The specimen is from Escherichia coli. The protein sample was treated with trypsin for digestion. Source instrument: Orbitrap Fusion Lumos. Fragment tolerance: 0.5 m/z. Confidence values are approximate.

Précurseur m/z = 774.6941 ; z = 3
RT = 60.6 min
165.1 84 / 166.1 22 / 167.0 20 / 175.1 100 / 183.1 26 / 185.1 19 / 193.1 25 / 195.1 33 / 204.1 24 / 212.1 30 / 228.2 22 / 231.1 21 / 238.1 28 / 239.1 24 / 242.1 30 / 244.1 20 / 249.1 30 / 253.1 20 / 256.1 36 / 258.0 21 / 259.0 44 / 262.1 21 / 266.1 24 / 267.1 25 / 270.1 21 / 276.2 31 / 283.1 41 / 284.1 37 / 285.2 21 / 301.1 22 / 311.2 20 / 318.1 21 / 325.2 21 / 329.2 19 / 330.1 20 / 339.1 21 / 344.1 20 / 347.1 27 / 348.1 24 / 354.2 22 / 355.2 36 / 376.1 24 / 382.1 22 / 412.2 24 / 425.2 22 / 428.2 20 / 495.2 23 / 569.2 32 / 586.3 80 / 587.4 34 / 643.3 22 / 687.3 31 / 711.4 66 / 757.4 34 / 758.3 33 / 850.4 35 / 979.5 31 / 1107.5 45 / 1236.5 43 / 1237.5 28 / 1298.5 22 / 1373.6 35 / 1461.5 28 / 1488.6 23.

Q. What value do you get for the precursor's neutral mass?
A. Taking the proton mass 1.00728 off the m/z and then multiplying by 3 gives 2321.060 Da.

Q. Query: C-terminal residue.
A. R = arginine.

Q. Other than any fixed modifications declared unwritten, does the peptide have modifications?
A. Yes, it carries oxidation on M1.

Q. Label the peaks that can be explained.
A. y1 175.1 | y2-H2O 244.1 | b2-H2O 258.0 | b2-NH3 259.0 | y2 262.1 | b2 276.2 | b3-H2O 329.2 | b3-NH3 330.1 | y6++ 344.1 | b3 347.1 | y3 376.1 | y5 586.3 | y5 isotope 587.4 | y11++ or y6 687.3 | y7 850.4 | y8 979.5 | y9 1107.5 | y10 1236.5 | y10 isotope 1237.5 | y11 1373.6 | y12 1488.6

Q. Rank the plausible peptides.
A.
- M[Oxidation]QATATTLDHEQEYTPINSR | very high, 99%

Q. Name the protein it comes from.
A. Inner membrane metabolite transport protein YhjE (yhjE, P37643), residues 1 to 20.

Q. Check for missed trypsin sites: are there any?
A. None were missed.

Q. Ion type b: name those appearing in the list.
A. b2 and b3.

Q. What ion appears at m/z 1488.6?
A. m/z 1488.6 is labelled y12, which refers to the last 12 residues (DHEQEYTPINSR), charge 1+.